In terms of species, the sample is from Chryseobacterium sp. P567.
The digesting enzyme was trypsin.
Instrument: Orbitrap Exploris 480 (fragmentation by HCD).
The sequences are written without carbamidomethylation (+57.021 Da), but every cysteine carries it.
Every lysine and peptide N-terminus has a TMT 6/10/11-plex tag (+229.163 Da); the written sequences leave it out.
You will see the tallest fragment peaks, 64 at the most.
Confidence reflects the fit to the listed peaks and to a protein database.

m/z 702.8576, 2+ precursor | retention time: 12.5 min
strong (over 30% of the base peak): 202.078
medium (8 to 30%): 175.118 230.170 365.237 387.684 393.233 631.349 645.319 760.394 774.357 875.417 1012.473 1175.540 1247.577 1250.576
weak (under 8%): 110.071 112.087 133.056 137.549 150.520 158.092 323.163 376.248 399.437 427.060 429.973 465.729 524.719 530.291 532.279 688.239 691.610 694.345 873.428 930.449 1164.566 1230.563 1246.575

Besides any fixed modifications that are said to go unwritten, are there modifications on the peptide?
No, none to report.

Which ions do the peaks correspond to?
110.071 -> H immonium; 112.087 -> R-17 immonium; 158.092 -> y_1-17; 175.118 -> y_1; 230.170 -> tag ion; 365.237 -> a_1; 393.233 -> b_1; 465.729 -> b_6^2; 530.291 -> b_2; 532.279 -> y_5; 631.349 -> y_6; 645.319 -> b_3; 694.345 -> prec-17^2; 760.394 -> y_7; 774.357 -> b_4; 873.428 -> b_5; 875.417 -> y_8; 930.449 -> b_6; 1012.473 -> y_9

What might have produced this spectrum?
YHDEVGVNSR
Est. probability: 0.99